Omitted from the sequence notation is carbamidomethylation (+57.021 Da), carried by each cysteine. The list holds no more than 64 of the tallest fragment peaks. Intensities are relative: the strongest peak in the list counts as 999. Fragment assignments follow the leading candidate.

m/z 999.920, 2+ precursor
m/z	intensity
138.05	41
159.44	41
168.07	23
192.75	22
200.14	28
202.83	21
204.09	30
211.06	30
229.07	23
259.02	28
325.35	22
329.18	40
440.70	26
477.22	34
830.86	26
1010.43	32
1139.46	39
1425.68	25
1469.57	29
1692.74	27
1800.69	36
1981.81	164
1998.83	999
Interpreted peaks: y4 477.22 | y10 1139.46 | y13 1469.57 | b2 200.14 | b3 329.18 | p 1998.83
What it could be:
* KAENSSNEEETSSEGNMR | probable
Modifications: none
Formula: C75H123N25O37S
Matched intensity: 65%
Cleavages seen: 5 of 17
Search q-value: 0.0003
Protein match: SPARC-like protein 1 (SPARCL1, Q14515)
Protein positions: 409-426
Neutral mass: 1997.825 Da

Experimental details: The analysed material came from Homo sapiens. Sample details: material: cerebrospinal fluid. The peptides result from digestion with trypsin. Tandem mass spectra were obtained on Q Exactive. Processing: isotope clusters collapsed and converted to charge 1; other peaks left as measured.